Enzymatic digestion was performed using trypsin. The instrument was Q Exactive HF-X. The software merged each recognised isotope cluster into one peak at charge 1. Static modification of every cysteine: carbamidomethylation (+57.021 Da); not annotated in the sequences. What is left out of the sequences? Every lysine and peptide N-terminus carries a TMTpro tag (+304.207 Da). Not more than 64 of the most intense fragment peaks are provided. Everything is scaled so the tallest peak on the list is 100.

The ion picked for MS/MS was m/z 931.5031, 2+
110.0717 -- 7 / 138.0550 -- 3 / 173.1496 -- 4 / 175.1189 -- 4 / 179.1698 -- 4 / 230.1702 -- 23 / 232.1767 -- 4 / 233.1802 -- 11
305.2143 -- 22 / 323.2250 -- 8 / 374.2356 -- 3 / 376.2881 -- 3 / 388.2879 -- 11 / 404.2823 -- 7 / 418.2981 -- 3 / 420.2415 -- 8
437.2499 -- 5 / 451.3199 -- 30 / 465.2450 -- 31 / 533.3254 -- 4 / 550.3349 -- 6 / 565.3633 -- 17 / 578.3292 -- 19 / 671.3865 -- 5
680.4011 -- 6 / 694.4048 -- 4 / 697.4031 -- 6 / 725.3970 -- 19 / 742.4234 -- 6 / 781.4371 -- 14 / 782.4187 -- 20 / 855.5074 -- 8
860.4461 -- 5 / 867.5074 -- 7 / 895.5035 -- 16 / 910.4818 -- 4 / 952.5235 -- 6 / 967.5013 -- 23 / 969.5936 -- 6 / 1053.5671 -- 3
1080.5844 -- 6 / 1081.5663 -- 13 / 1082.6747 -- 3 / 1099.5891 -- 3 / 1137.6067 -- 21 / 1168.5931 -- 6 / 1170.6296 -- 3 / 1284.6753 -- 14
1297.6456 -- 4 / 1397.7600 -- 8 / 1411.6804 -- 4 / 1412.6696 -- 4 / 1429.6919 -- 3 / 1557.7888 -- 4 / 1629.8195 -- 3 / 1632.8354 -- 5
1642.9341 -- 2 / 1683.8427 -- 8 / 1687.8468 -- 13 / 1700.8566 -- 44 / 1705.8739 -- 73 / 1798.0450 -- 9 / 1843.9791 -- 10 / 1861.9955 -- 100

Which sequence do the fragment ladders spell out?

The precursor ion at m/z 931.5031 carries charge 2+, so its neutral mass is 1860.992 Da.

Start at 19.018 (water plus a proton) and follow the y series from the C-terminus:
y1 451.3199: +432.3021 = K(+304.21)
y2 565.3633: +114.0434 = N
y3 694.4048: +129.0415 = E
y4 781.4371: +87.0323 = S
y5 910.4818: +129.0447 = E
y6 967.5013: +57.0195 = G
y7 1080.5844: +113.0831 = L/I
y8 1137.6067: +57.0223 = G
y9 1284.6753: +147.0686 = F
y10 1397.7600: +113.0847 = L/I
Final y -> MH+: 464.24 = C(+57.02) with the terminal +304.21

The b series is read from the N-terminus and starts from a proton (1.007):
b1 465.2450: +464.2377 = C(+57.02) with the terminal +304.21
b2 578.3292: +113.0842 = L/I
b3 725.3970: +147.0678 = F
b4 782.4187: +57.0217 = G
b5 895.5035: +113.0848 = L/I
b6 952.5235: +57.0200 = G
b7 1081.5663: +129.0428 = E
b8 1168.5931: +87.0268 = S
b9 1297.6456: +129.0525 = E
b10 1411.6804: +114.0348 = N
From the last b ion to the whole peptide (MH+ - H2O): 432.31 = K(+304.21)

Match: CLFGLGESENK, calculated mass 1860.990 Da. Caveat: nothing in these steps tells L from I.

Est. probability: 99%
What each peak is: 451.3199 is y1+ | 565.3633 is y2+ | 694.4048 is y3+ | 781.4371 is y4+ | 910.4818 is y5+ | 967.5013 is y6+ | 1080.5844 is y7+ | 1137.6067 is y8+ | 1284.6753 is y9+ | 1397.7600 is y10+ | 465.2450 is b1+ | 578.3292 is b2+ | 725.3970 is b3+ | 782.4187 is b4+ | 895.5035 is b5+ | 952.5235 is b6+ | 1081.5663 is b7+ | 1168.5931 is b8+ | 1297.6456 is b9+ | 1411.6804 is b10+ | 437.2499 is a1+ | 550.3349 is a2+ | 697.4031 is a3+ | 867.5074 is a5+ | 1053.5671 is a7+ | 1861.9955 is precursor+ | 305.2143 is intact tag